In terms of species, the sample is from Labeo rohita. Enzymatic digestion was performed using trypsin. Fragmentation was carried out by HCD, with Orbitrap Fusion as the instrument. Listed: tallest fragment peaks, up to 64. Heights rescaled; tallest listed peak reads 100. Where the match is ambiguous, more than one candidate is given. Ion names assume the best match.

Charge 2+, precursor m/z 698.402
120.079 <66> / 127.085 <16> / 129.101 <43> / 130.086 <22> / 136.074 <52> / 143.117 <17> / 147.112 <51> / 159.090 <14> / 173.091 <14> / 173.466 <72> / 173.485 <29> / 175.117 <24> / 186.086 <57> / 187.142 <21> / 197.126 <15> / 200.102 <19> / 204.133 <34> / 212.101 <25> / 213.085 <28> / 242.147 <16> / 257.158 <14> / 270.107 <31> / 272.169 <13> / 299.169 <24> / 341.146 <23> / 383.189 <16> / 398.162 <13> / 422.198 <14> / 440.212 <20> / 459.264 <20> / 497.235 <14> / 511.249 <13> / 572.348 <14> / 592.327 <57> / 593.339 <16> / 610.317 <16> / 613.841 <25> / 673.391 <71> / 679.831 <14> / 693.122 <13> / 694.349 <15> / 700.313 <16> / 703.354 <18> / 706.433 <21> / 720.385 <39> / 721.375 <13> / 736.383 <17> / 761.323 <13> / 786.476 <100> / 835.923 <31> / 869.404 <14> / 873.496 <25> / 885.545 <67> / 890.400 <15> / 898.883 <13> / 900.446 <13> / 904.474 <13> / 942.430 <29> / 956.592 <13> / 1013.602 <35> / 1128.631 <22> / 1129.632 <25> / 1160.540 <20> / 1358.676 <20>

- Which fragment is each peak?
  786.476 y(7) | 673.391 y(6) | 885.545 y(8) | 1013.602 y(10) | 270.107 int. GPD | 1129.632 y(11) M+1 | 175.117 y(1) | 299.169 int. IAN | 341.146 int. PDGA | 1128.631 y(11) | 440.212 b(5) | 459.264 y(4) | 143.117 a(2) | 383.189 b(4) | 610.317 b(7) | 422.198 b(5)-H2O | 572.348 y(5) | 257.158 y(2)-NH3 | 956.592 y(9) | 511.249 b(6)

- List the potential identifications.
  LGPDGAVLTIANVR
Est. probability: 99%

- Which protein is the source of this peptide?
  Basement membrane-specific heparan sulfate proteoglycan core protein (H4Q32_030598, A0ABQ8N1V1), residues 70 to 83.

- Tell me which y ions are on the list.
  y1, y4, y5, y6, y7, y8, y9, y10 and y11.

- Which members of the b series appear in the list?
  b4, b5, b6 and b7.

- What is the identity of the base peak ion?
  The peak at m/z 786.476 is y(7): the last 7 residues (LTIANVR), charge 1+.